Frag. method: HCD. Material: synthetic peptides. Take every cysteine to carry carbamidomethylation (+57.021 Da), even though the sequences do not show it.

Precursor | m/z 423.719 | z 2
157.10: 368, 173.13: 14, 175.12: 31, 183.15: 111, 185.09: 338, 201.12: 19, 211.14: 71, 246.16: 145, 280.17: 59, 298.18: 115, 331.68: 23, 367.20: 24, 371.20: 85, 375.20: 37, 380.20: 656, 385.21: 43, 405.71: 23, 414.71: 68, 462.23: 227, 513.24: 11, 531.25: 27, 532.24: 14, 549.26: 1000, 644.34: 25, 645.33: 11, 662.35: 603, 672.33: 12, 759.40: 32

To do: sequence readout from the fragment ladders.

The precursor appears at m/z 423.719 with charge 2+; its neutral mass is 845.423 Da.

Take water plus a proton (19.018) as the start and read the y series from the C-terminus:
y1 175.12: +156.10 = R
y2 246.16: +71.04 = A
y3 375.20: +129.04 = E
y4 462.23: +87.03 = S
y5 549.26: +87.03 = S
y6 662.35: +113.09 = L/I
y7 759.40: +97.05 = P
Interval from the last y ion to the full peptide (MH+): 87.03 = S

b ions, from the N-terminus, starting at a proton (1.007):
b2 185.09: +184.08 = possibly P + S
b3 298.18: +113.09 = L/I
b4 385.21: +87.03 = S

The peptide assignment is SPLSSEAR, for which the calculated mass is 845.424 Da. Note that the steps do not separate L from I.

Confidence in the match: 0.99
Matched peaks:
ion	m/z
y1	175.12
y2	246.16
y3	375.20
y4	462.23
y5	549.26
y6	662.35
y6^2+	331.68
y7	759.40
y7^2+	380.20
b2	185.09
b3	298.18
b4	385.21
y5-18	531.25
y6-18	644.34
y7-18^2+	371.20
b3-18	280.17
b4-18	367.20
a2	157.10
precursor-18^2+	414.71
int(LS-28)	173.13
int(PL-28)	183.15
int(LS)	201.12
int(PL)	211.14